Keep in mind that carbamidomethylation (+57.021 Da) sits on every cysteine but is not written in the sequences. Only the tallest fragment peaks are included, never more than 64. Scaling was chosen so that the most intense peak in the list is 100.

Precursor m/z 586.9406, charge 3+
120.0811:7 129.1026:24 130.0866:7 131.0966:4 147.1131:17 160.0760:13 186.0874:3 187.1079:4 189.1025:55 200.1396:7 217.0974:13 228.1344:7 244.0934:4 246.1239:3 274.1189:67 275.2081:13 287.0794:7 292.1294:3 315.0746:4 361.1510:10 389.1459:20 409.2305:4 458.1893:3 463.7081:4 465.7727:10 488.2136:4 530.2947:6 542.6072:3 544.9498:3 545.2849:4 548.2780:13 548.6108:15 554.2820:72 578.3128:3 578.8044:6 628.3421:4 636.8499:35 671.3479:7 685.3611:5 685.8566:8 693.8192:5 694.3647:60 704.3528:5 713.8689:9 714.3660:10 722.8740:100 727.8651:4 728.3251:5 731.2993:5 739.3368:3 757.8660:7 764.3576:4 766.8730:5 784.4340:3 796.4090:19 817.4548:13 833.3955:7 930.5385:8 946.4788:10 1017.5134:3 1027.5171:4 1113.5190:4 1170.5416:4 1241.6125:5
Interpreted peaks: [(120.0811, "imm(F)"), (129.1026, "y1-H2O"), (130.0866, "y1-NH3"), (147.1131, "y1"), (217.0974, "b2-H3PO4"), (244.0934, "int(NE)"), (274.1189, "b3-H3PO4"), (275.2081, "y2"), (287.0794, "a2"), (315.0746, "b2"), (389.1459, "b4-H3PO4"), (409.2305, "y7^2"), (458.1893, "int(DVNE)"), (465.7727, "y8^2"), (488.2136, "b5-H3PO4"), (530.2947, "y9^2"), (554.2820, "precursor-H3PO4^3"), (578.3128, "y10-H2O^2"), (578.8044, "y10-NH3^2"), (628.3421, "y11-NH3^2"), (636.8499, "y11^2"), (685.3611, "y12-H2O^2"), (685.8566, "y12-NH3^2"), (693.8192, "b13-H3PO4^2"), (694.3647, "y12^2"), (713.8689, "y13-H2O^2"), (714.3660, "y13-NH3^2"), (722.8740, "y13^2"), (731.2993, "b7-H3PO4"), (757.8660, "b14-H3PO4^2"), (796.4090, "y14^2"), (817.4548, "y7"), (930.5385, "y8")]
Best candidate: S[Phospho]FGDVNEIGAREEKK [0.99]
Modified residues: phosphorylation on S1 | Theoretical neutral mass: 1757.7985 Da | Precursor mass error: +0.8 ppm | Intensity explained: 72% | Cleavages seen: 9 of 14 | Protein's organism: Arabidopsis thaliana | Observed mass: 1757.800 Da | Order not fixed by the main ion series: V5-N6, G9-E13

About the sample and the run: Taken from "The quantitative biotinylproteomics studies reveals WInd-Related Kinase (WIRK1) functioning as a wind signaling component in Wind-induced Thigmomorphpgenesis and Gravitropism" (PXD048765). Source species: Arabidopsis thaliana. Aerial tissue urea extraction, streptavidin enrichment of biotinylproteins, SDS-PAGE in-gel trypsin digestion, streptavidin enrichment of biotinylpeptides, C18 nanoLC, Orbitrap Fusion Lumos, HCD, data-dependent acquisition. The peptides were measured on Orbitrap Fusion Lumos.